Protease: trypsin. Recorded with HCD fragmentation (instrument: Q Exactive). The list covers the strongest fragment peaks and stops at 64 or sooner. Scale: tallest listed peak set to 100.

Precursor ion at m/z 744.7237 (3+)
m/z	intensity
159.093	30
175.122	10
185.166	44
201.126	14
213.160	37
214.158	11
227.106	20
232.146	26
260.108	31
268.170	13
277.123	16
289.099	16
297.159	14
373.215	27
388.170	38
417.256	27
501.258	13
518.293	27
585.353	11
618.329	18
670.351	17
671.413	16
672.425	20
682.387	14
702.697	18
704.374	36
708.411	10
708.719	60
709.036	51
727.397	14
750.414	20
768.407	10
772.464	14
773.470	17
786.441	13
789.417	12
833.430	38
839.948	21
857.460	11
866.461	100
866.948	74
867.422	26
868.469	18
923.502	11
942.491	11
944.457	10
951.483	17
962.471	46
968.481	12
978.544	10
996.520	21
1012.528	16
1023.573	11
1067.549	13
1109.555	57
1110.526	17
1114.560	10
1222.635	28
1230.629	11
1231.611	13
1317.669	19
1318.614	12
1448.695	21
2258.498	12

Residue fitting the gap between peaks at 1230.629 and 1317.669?
The spacing comes out at 87.040. That corresponds to serine (S), residue mass 87.032.

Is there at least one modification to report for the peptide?
Yes, report carbamidomethylation on C2.

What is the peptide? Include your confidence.
VC(cam)QLPGLFSYAQHIASIDGR
Confidence: very high

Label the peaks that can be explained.
866.461	y16++
388.170	b3+
260.108	b2+
232.146	y2+
996.520	y9+
750.414	b7-H2O+
1317.669	y12+
868.469	y8+
618.329	y6+
501.258	b4+
1067.549	y10+
268.170	int. LPG
789.417	y14++
1230.629	y11+
857.460	y16-H2O++
175.122	y1+
768.407	b7+

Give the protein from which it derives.
Mitochondrial carrier homolog 2 (MTCH2, Q9Y6C9), residues 48 to 67.

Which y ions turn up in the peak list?
y1, y2, y6, y8, y9, y10, y11, y12, y14 and y16.

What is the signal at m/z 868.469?
mz=868.469; ion=y8+; description=the last 8 residues (HIASIDGR), charge 1+